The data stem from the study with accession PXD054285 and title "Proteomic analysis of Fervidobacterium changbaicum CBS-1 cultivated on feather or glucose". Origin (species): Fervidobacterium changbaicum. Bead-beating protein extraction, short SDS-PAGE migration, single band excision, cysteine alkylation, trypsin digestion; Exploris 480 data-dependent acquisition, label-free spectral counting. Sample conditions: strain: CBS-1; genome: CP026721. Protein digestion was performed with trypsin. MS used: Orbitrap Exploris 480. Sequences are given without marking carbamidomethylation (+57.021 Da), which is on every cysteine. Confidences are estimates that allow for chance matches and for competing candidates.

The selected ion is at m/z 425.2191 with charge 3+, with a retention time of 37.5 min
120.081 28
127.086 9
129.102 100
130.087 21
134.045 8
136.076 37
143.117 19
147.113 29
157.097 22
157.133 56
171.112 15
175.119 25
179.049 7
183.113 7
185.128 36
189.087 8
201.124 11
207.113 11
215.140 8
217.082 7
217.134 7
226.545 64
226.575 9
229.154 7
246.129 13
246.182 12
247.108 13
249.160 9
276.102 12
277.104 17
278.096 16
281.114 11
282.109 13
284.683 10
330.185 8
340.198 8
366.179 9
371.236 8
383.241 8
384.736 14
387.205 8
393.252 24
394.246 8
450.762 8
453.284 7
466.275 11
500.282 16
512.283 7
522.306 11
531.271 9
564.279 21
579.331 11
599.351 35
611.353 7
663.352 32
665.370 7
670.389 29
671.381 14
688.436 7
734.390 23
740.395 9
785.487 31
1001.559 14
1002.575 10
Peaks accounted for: 147.113: y1; 246.182: y2; 383.241: y3; 512.283: y4; 611.353: y5; 740.395: y6; 564.279: b9++; 129.102: y1-H2O; 130.087: y1-NH3; 229.154: y2-NH3; 387.205: b3-H2O; 136.076: immonium Y
Match: QYLEEVEHVK
Estimated probability: 0.99
Modifications: none
Molecular formula: C57H88N14O19
Calculated monoisotopic mass: 1272.6350 Da
Error: +0.4 ppm
Explained intensity: 24%
Backbone bonds with an ion: 6 of 9
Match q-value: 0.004
Source protein: Protein translocase subunit SecA (secA, A0AAE5XBY8)
Observed mass: 1272.635 Da